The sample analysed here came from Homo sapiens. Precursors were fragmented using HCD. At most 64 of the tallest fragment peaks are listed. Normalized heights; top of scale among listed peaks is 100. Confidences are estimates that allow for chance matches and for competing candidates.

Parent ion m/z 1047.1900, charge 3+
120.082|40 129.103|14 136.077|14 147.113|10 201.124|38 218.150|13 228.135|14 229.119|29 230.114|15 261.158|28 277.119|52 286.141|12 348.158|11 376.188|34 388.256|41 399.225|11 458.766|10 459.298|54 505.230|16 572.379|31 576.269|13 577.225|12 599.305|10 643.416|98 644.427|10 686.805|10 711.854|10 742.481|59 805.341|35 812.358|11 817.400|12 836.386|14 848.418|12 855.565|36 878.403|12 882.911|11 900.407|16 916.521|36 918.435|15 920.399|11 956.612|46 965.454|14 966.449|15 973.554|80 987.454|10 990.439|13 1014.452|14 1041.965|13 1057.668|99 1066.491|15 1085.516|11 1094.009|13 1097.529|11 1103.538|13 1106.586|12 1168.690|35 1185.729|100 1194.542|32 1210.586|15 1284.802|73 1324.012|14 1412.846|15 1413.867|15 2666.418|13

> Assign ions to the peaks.
y(1) +K 147.113 | y(2) +A 218.150 | y(4) +GL 388.256 | y(5) +A 459.298 | y(6) +L 572.379 | y(7) +A 643.416 | y(8) +V 742.481 | y(9) +L 855.565 | y(10) +T 956.612 | y(11) +T 1057.668 | y(12) +Q 1185.729 | y(13) +V 1284.802 | y(14) +Q 1412.846 | b(2) +DI 229.119 | b(3) +F 376.188 | b(4) +E 505.230 | b(5) +A 576.269 | b(7) +ND 805.341 | b(8) +L 918.435 | b(10) +FE 1194.542 | y(1)-H2O 129.103 | y(12)-NH3 1168.690 | b(8)-H2O 900.407 | a(2) 201.124 | int. QV 228.135 | int. TQ 230.114 | int. IF 261.158 | int. FE 277.119 | int. FEA 348.158 | imm(F) 120.082

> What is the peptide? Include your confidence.
DIFEANDLFENGNM[Oxidation]TQVQTTLVALAGLAK [secure, 99%]

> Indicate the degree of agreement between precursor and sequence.
The m/z should be 1047.1921 in theory, so the error is -2.0 ppm.